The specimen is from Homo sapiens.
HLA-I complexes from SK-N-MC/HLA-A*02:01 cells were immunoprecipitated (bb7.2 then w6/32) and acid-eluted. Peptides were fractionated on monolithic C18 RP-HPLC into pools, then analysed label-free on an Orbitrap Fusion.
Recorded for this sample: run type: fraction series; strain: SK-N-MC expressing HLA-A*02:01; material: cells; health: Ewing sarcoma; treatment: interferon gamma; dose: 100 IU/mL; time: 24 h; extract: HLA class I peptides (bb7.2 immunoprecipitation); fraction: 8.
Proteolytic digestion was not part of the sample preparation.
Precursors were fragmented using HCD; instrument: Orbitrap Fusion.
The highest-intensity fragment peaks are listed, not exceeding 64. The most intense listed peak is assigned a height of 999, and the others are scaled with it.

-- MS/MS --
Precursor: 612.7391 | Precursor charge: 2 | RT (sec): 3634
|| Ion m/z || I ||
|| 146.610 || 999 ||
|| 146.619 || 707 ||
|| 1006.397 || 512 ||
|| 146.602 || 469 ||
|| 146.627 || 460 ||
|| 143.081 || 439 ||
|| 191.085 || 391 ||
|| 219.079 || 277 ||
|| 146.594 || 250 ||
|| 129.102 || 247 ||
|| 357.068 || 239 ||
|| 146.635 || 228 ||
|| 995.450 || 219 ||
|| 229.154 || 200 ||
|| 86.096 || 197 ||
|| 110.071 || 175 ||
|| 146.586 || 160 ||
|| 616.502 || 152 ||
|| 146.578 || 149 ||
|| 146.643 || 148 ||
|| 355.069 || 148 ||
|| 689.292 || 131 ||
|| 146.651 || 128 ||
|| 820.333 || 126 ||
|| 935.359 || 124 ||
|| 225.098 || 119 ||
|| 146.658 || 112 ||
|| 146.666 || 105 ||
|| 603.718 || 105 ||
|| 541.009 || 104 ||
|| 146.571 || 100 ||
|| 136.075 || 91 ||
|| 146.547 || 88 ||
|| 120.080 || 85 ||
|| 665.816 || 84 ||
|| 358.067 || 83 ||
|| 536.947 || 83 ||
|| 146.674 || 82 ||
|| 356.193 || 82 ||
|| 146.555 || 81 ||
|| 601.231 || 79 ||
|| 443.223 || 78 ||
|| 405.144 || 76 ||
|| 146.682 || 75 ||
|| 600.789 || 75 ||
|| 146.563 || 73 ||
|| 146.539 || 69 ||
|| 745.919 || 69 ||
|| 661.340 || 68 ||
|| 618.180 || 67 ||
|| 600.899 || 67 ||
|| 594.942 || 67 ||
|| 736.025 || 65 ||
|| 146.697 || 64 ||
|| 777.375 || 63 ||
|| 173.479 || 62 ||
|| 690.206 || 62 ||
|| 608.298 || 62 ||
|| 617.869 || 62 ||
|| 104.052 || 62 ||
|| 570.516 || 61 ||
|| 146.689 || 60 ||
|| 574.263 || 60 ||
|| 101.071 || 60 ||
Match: SMADMDMSHSL (very strong)
Elemental formula: C47H77N13O19S3
Calculated mass: 1223.4621 Da
Share of listed intensity explained: 22%
Taxon: Homo sapiens
Measured neutral mass: 1223.464 Da
Order not shown by the fragments: S1-M2, H9-L11
Fragment ions: y9 = 1006.397; a2 = 191.085; b2 = 219.079; L/I immonium = 86.096; H immonium = 110.071; y6 = 689.292; y7 = 820.333; y8 = 935.359; y3 = 356.193; y4 = 443.223; b4 = 405.144; M immonium = 104.052; y5 = 574.263